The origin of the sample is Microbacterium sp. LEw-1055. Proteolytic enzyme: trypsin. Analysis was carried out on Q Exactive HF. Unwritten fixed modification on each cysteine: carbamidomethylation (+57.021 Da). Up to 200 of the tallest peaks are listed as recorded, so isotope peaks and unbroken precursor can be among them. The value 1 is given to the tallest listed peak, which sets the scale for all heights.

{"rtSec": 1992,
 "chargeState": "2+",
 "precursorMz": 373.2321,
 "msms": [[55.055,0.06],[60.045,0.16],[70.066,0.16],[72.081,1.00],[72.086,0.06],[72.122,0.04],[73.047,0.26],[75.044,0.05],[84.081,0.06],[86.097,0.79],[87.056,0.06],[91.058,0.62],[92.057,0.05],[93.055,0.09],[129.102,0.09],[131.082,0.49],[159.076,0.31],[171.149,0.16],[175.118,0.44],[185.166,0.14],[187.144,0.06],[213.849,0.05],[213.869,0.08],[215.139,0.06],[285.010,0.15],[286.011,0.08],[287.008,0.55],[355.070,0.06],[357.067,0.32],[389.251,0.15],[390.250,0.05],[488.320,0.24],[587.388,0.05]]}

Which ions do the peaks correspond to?
60.045 → a1
72.081 → imm(V)
86.097 → imm(L/I)
131.082 → a2
159.076 → b2
175.118 → y1
187.144 → internal-TI-CO
215.139 → internal-TI
389.251 → y3
488.320 → y4
587.388 → y5

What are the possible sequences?
SAVVTIR
Conf.: 95%

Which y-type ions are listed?
y1, y3, y4 and y5.

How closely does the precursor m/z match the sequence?
The calculated m/z equals 373.2320; accordingly, the error equals +0.3 ppm.